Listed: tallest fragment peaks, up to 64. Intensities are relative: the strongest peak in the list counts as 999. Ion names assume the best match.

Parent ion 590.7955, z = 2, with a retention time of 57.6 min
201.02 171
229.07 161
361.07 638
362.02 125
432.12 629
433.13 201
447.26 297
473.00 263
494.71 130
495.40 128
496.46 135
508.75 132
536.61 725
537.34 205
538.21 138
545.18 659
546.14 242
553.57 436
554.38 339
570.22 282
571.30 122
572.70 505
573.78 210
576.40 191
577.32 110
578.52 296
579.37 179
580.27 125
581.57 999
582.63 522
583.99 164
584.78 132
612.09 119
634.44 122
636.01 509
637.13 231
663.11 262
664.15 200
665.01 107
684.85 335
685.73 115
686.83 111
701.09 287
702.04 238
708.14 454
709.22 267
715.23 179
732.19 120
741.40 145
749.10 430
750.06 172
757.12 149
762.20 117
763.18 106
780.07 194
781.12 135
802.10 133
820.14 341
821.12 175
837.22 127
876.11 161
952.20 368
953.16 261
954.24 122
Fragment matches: 361.07 -> y3, 432.12 -> y4, 545.18 -> y5, 708.14 -> y6, 837.22 -> y7, 952.20 -> y8, 473.00 -> b4, 636.01 -> b5, 749.10 -> b6, 820.14 -> b7, 802.10 -> b7-H2O, 581.57 -> p-H2O++, 362.02 -> y3 isotope, 433.13 -> y4 isotope, 546.14 -> y5 isotope, 637.13 -> b5 isotope, 709.22 -> y6 isotope, 750.06 -> b6 isotope, 821.12 -> b7 isotope, 953.16 -> y8 isotope
Sequence: DLDEYIASVR, probability 99%
Molecular formula: C51H81N13O19
Monoisotopic mass: 1179.5772 Da
Mass error: -0.6 ppm
Cleavages seen: 6 of 9
Neutral mass: 1179.576 Da

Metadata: Proteins were proteolysed with trypsin. The technique used to fragment the peptides was CID. Fragment tolerance: 0.5 m/z.